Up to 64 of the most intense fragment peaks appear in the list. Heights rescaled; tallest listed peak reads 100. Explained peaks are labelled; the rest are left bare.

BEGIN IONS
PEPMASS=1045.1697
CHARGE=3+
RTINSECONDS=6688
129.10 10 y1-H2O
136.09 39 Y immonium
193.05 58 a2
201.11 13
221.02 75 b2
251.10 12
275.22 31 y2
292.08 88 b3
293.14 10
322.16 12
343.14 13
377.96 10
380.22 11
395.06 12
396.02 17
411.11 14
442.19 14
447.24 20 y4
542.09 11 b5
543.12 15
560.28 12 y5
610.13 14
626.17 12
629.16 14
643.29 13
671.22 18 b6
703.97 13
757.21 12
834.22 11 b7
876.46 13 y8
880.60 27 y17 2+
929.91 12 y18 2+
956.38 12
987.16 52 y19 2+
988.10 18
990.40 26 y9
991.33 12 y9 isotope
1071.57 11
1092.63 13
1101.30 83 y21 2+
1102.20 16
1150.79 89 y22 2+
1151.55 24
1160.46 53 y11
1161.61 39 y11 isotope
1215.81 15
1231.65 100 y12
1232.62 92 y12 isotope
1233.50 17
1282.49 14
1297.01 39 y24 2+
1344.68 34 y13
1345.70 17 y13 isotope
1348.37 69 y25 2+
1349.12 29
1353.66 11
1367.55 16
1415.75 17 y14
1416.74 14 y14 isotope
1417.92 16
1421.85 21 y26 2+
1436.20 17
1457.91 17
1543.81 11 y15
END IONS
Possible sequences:
  GYAFCEYVDINVTDQAIAGLNGMQLGDKK (confidence 99%)
Chemical formula: C137H213N35O45S2
Calculated monoisotopic mass: 3132.4896 Da
Mass error: -0.7 ppm
Backbone bonds with an ion: 20 of 28
Precursor neutral mass: 3132.487 Da
Residues the ladder does not order: G1-Y2, D9-I10, T13-D14, G19-L20, G22-Q24, G26-D27

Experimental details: Species: Mus musculus. enzyme=trypsin. The mass spectrometer used was Orbitrap Fusion, with HCD as the fragmentation method. Fragments were measured at unit resolution, so match them within 0.5 m/z.